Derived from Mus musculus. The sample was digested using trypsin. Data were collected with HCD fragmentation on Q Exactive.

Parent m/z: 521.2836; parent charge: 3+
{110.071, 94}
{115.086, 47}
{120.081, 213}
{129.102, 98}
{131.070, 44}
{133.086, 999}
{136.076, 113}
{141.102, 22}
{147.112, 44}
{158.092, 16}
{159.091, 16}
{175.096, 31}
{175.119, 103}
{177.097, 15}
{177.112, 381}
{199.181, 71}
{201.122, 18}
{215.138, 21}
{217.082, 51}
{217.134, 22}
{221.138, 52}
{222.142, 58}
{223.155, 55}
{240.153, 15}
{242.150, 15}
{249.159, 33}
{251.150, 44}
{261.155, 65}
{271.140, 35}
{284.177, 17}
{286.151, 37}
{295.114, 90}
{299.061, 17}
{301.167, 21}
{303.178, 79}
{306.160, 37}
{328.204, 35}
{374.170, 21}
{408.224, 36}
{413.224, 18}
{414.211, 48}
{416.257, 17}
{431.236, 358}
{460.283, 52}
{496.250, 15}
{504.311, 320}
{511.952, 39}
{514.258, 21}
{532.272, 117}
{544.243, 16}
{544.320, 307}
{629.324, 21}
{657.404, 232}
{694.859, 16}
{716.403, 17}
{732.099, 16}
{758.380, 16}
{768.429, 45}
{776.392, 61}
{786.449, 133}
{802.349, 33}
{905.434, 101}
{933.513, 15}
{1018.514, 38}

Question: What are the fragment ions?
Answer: [(175.12, "y_1+ +R"), (303.18, "y_2+ +Q"), (431.24, "y_3+ +Q"), (544.32, "y_4+ +I"), (657.40, "y_5+ +L"), (786.45, "y_6+ +E"), (933.51, "y_7+ +F"), (532.27, "b_4+"), (629.32, "b_5+ +P"), (776.39, "b_6+ +F"), (905.43, "b_7+ +E"), (1018.51, "b_8+ +L"), (158.09, "y_1-NH3+"), (286.15, "y_2-NH3+"), (413.22, "y_3-H2O+"), (414.21, "y_3-NH3+"), (768.43, "y_6-H2O+"), (514.26, "b_4-H2O+"), (306.16, "b_5-H2O++"), (758.38, "b_6-H2O+"), (374.17, "int. PFE"), (120.08, "imm(F)")]

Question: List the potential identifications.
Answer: {"TK(+114.04)STPFELIQQR": "99%"}